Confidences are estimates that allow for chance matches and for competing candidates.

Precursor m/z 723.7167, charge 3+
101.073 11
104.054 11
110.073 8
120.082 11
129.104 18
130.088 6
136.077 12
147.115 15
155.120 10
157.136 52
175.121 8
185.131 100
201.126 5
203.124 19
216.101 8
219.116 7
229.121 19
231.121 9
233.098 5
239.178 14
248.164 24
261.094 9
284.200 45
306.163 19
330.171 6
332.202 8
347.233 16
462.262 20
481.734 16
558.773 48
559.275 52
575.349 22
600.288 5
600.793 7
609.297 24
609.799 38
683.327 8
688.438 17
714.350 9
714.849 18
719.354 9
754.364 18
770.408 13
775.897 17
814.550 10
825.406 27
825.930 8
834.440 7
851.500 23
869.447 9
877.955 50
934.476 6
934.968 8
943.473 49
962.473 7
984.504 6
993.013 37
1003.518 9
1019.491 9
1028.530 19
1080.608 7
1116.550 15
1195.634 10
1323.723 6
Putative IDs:
1. LAVMSQSEKDTQYLLDVTK | very strong
Modifications: none; Elemental formula: C94H157N23O33S; Calculated monoisotopic mass: 2168.1035 Da; Error: +11.4 ppm; Matched intensity: 60%; Bonds covered: 16 of 18; Protein: 3-dehydroquinate dehydratase (KII88_07785, A0AB35G0G2); Precursor neutral mass: 2168.128 Da; Residues the ladder does not order: S7-E8, T11-Q12
Identified fragments:
ion	m/z
imm(Q)	101.073
imm(M)	104.054
y1-H2O	129.104
y1-NH3	130.088
imm(Y)	136.077
y1	147.115
a2	157.136
b2	185.131
internal-VT	201.126
internal-VM-CO	203.124
internal-SQ	216.101
internal-LD	229.121
internal-VM	231.121
y2	248.164
b3	284.200
y3	347.233
y4	462.262
y5	575.349
y6	688.438
y13²⁺	770.408
y14-NH3²⁺	825.930
y14²⁺	834.440
y7	851.500
y15-NH3²⁺	869.447
y15²⁺	877.955
y16-H2O²⁺	934.476
y16-NH3²⁺	934.968
y16²⁺	943.473
y17-NH3²⁺	984.504
y17²⁺	993.013
y18²⁺	1028.530
y9	1080.608
y10	1195.634
y11	1323.723

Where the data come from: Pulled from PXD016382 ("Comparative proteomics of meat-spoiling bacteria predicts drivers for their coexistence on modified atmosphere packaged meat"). Sample details: material: bacterial cells; medium: meat simulation medium; time: exponential growth phase. Proteins were cut into peptides with trypsin. How were the spectra acquired? On Q Exactive HF-X, using HCD.